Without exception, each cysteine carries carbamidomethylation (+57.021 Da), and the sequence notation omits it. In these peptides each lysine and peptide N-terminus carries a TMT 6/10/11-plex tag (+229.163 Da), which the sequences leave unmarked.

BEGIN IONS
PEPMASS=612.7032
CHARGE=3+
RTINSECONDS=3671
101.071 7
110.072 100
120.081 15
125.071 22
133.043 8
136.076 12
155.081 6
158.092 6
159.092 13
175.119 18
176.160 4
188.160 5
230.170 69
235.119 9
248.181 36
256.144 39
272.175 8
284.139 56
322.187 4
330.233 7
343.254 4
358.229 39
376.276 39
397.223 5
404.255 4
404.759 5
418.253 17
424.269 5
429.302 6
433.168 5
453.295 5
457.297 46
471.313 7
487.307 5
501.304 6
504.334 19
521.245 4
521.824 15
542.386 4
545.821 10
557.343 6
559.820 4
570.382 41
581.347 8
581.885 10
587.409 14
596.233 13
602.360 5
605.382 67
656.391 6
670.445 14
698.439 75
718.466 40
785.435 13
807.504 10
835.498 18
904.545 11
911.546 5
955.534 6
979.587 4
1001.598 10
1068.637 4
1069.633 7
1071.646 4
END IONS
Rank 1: QVLQHPWITQK [90%]
Formula: C80[13C]8H140N20[15N]2O20
Calculated mass: 1835.0823 Da
Precursor error: +3.0 ppm
Bond coverage: 10 of 10
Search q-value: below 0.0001
Organism: Mus musculus
Assigned peaks: Q immonium (101.071), H immonium (110.072), W immonium (159.092), intact tag (230.170), int(HP) (235.119), int(PW-CO) (256.144), int(PW) (284.139), a1 (330.233), b1 (358.229), y1 (376.276), int(PWI) (397.223), b5 2+ (418.253), a2 (429.302), b2 (457.297), y2-NH3 (487.307), y6 2+ (501.304), y2 (504.334), a3 (542.386), b7 2+ (559.820), b3 (570.382), y3 (605.382), a4 (670.445), b4 (698.439), y4 (718.466), a5 (807.504), b5 (835.498), y5 (904.545), y6 (1001.598)

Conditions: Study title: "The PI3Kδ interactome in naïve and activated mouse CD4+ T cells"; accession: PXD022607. The sample was sourced from Mus musculus. Conditions of this sample: material: CD4+ T cell blasts; extract: streptavidin affinity purification; mixed: p110δ-AviTag vs control pull-down, unstimulated vs TCR-stimulated. Enzyme: trypsin. Fragment spectra were generated by HCD and measured on Q Exactive Plus.